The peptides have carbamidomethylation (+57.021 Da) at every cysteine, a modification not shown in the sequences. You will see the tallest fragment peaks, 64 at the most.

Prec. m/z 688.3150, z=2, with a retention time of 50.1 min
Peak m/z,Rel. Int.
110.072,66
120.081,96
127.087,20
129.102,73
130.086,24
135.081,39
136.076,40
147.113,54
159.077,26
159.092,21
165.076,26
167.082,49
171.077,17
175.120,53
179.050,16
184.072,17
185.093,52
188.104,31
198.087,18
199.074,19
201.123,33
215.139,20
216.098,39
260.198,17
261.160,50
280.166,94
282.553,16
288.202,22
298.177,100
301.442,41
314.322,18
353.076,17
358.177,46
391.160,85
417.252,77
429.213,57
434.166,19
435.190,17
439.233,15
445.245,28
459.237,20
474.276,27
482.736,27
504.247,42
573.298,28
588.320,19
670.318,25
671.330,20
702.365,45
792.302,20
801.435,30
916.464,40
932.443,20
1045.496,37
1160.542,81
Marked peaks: [(175.120, "y1"), (288.202, "y2"), (474.276, "y3"), (588.320, "y4"), (702.365, "y5"), (801.435, "y6"), (916.464, "y7"), (1045.496, "y8"), (1160.542, "y9"), (216.098, "b2"), (198.087, "b2-H2O"), (199.074, "b2-NH3"), (188.104, "a2"), (159.092, "Imm-W")]
Putative IDs:
- NTDEDVNNWLR (firm)
Mods: none
Chemical formula: C57H86N18O22
Error: -0.7 ppm
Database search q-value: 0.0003
Species: Danio rerio
Neutral mass: 1374.615 Da
Termini: one end was not made by the enzyme
Residues the ladder does not order: N1-T2

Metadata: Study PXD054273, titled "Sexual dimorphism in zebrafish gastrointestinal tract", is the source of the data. Sample organism: Danio rerio. Conditions of this sample: material: gastrointestinal tract. The peptides come from proteins digested with trypsin. Instrument: Q Exactive HF, HCD.